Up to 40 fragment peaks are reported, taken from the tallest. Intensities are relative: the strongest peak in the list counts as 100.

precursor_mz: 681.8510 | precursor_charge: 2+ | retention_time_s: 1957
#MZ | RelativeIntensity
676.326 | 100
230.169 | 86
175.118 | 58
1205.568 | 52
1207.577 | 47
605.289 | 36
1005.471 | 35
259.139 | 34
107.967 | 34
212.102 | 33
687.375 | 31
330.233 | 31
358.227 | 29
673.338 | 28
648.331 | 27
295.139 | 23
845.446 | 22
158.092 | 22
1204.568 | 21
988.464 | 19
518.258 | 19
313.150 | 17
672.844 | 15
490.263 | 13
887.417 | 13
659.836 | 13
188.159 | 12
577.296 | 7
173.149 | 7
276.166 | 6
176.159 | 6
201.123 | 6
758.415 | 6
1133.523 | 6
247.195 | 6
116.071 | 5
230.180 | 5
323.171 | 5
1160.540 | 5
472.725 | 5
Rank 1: [TMT6plex]-QC[Carbamidomethyl]SAPNTVTR (high)
Modifications: a TMT 6/10/11-plex tag on the N-terminus and carbamidomethylation on C2
Precursor mass error: -3.7 ppm
Cleavages seen: 8 of 9
Peak assignments: 158.092 (y1-NH3); 175.118 (y1); 201.123 (int. TV); 212.102 (int. PN); 230.169 (cleaved tag); 259.139 (y2-NH3); 276.166 (y2); 295.139 (int. PNT-H2O); 313.150 (int. PNT); 330.233 (a1); 358.227 (b1); 490.263 (a2); 518.258 (b2); 577.296 (a3); 605.289 (b3); 648.331 (a4); 672.844 (prec-H2O 2+); 673.338 (prec-NH3 2+); 676.326 (b4); 687.375 (y6); 758.415 (y7); 845.446 (y8); 887.417 (b6); 988.464 (b7); 1005.471 (y9)

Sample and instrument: Sample organism: Mus musculus. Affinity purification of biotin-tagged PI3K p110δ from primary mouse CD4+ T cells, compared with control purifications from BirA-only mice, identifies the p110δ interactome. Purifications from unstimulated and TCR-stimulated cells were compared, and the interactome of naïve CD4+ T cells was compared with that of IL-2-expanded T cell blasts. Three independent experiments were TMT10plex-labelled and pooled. Protease used: trypsin. Instrument and fragmentation method: Q Exactive Plus, HCD.